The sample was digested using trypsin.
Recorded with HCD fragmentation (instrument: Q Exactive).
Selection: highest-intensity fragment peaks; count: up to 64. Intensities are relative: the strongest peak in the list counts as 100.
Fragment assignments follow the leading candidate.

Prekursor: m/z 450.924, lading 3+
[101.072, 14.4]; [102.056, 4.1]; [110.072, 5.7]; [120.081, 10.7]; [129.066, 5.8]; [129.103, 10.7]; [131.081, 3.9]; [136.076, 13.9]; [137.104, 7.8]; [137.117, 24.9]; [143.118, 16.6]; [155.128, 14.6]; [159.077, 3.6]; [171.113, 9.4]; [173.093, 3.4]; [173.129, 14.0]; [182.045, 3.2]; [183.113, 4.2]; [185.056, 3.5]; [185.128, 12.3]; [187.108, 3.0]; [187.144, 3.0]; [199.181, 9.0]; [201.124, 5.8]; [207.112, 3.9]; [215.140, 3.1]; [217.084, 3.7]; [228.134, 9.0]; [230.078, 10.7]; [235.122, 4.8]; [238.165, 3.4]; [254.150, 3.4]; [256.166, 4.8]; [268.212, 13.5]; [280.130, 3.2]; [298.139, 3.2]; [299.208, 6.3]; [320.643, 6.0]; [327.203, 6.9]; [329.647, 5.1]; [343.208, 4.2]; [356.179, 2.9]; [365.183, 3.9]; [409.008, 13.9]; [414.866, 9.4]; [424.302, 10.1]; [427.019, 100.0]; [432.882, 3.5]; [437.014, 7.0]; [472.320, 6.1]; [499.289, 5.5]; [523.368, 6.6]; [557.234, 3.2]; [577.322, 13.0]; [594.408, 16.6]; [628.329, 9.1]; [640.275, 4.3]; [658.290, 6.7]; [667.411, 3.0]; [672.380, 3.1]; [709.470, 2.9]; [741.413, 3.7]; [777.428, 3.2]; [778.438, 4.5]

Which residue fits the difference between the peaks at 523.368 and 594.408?
The two peaks differ by 71.040; this matches alanine (A), residue mass 71.037.

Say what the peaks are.
101.07 → Q immonium
137.12 → y1-H2O
155.13 → y1
268.21 → y2
320.64 → b5-H2O++
329.65 → b5++
365.18 → b3-CH4SO
424.30 → y4
523.37 → y5
557.23 → b4
594.41 → y6
640.28 → b5-H2O
658.29 → b5

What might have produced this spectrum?
DM[Oxidation]R[Label:13C(6)15N(4)]QTVAVGVIK[Label:13C(6)15N(2)], 99%

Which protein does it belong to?
Elongation factor 1-alpha 1 (EEF1A1, P68104, Homo sapiens), residues 428 to 439; it is shared, with other genes numbering 2.

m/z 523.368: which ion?
m/z 523.368 = y5; the last 5 residues (VGVIK), charge 1+.